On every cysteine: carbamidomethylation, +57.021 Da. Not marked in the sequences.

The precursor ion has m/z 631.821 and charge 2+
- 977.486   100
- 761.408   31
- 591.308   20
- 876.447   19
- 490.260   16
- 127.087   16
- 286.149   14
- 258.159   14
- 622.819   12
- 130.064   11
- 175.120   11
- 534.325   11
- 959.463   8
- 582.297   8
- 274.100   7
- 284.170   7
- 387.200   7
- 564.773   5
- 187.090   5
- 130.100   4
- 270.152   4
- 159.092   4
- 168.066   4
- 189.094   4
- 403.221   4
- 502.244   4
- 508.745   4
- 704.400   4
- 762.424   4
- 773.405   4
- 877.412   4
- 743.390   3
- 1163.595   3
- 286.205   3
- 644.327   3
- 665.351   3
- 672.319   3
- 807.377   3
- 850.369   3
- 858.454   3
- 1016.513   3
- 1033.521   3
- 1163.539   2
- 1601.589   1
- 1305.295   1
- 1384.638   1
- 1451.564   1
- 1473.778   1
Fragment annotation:
175.120 y1
490.260 y4
591.308 y5
704.400 y6
761.408 y7
876.447 y8
977.486 y9
582.297 y10(2+)
387.200 b3
743.390 y7-H2O
959.463 y9-H2O
258.159 a2
622.819 prec-H2O(2+)
274.100 internal TDG
159.092 immonium W
Assignment: VWTDGLTSLDR
Match confidence: very high
Mods: none; Chemical formula: C55H87N15O19; Bonds covered: 8 of 10; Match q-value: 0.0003; Specificity: one end was not made by the enzyme

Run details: Sample conditions: organism: Physcomitrella patens. Proteolytic enzyme: trypsin. Instrument used: TripleTOF 5600.